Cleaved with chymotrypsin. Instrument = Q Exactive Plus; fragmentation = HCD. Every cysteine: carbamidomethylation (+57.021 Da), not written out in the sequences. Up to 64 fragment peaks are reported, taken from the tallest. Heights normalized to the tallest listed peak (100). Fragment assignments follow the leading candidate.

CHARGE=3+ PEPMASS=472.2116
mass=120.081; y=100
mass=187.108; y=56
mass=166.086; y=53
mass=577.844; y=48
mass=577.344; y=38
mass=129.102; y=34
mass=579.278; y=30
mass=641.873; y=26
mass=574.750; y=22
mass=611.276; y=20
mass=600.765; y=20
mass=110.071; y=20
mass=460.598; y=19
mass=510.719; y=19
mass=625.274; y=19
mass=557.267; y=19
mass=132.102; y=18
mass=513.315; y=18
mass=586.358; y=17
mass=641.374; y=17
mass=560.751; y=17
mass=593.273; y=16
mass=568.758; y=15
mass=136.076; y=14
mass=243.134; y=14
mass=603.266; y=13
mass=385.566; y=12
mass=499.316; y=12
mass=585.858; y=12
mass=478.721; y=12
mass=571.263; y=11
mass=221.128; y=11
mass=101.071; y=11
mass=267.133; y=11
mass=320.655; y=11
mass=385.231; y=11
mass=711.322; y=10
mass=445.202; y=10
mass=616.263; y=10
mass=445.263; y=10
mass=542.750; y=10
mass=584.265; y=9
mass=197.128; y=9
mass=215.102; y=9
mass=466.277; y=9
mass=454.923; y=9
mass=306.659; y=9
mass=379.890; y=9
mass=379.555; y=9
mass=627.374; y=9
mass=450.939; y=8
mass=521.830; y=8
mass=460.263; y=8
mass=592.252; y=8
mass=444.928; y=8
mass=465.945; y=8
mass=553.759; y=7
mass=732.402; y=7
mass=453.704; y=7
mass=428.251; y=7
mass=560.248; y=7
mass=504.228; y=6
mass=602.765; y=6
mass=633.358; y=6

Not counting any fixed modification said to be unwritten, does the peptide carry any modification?
Yes. Present: oxidation on M6.

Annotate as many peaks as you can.
101.071  imm(Q)
120.081  imm(F)
166.086  y(1)
187.108  a(2)
215.102  b(2)
267.133  y(2)
510.719  b(8)^2
557.267  b(5)
574.750  b(9)^2
592.252  y(9)-NH3^2
600.765  y(9)^2
616.263  b(10)-H2O^2
625.274  b(10)^2
711.322  y(5)

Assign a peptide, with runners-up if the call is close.
DVREGM[Oxidation]CRQTF
Match confidence: 95%
Lower-ranked matches: DVRDSMCRQTF (5%)
The fragments do not clearly separate these candidates.

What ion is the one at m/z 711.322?
That's y(5) at m/z 711.322, in other words the last 5 residues (CRQTF), charge 1+.

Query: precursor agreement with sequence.
Taking 472.2116 as the calculated m/z, the error equals 0.0 ppm.